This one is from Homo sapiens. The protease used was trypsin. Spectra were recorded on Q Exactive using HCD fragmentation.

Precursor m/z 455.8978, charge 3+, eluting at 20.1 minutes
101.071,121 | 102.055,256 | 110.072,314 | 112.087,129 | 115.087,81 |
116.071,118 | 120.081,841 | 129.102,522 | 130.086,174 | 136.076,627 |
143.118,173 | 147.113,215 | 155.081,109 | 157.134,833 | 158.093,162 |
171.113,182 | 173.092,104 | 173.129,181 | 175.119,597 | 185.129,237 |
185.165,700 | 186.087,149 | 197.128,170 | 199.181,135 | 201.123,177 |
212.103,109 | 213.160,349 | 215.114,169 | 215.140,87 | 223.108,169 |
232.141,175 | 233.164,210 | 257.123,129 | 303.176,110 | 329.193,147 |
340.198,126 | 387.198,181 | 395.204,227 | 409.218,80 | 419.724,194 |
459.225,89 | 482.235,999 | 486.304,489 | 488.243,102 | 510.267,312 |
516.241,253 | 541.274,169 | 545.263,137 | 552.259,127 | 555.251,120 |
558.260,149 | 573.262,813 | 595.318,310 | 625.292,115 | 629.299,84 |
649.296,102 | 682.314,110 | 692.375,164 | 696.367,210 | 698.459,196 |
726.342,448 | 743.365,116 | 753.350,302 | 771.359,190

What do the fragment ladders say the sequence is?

The precursor is at m/z 455.8978, its charge is 3+, and its neutral mass is 1364.672 Da.

y ladder from the C-terminus, baseline water + proton = 19.018:
y1 175.119: +156.101 = R
y2 232.141: +57.022 = G
y3 395.204: +163.063 = Y
y4 482.235: +87.031 = S
y5 595.318: +113.083 = L/I
y6 696.367: +101.049 = T
Final y -> MH+: 669.31 = a gap, not read here

b ladder from the N-terminus, baseline proton = 1.007:
b(n) 387.198: +386.191 = a gap, not read here
b(n) 516.241: +129.043 = E
b(n) 573.262: +57.021 = G
b(n) 771.359: +198.097 = a mass that would fit P + T

Between the cleavages of b 573.262 and y 696.367, by the precursor mass: 97.06 = P

Putting the steps together: [gap 386.191]EGPTLSYGR. This is not a full sequence. Read L as L or I.

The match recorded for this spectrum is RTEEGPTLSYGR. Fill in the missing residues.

RTE accounts for the 386.191 gap (calc. 386.191).
The peptide's calculated mass is 1364.668 Da.

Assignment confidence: 99%
Assignments:
- y4, 482.235
- b5, 573.262
- imm Y, 136.076
- y1, 175.119
- y5, 595.318
- b7-18, 753.350
- imm E, 102.055
- b4, 516.241
- y3, 395.204
- y6, 696.367
- b7, 771.359
- b3, 387.198
- y2, 232.141
- y2-17, 215.114
- y1-17, 158.093
- a5, 545.263
- imm R-17, 112.087
- b5-18, 555.251
- a7, 743.365
- a4, 488.243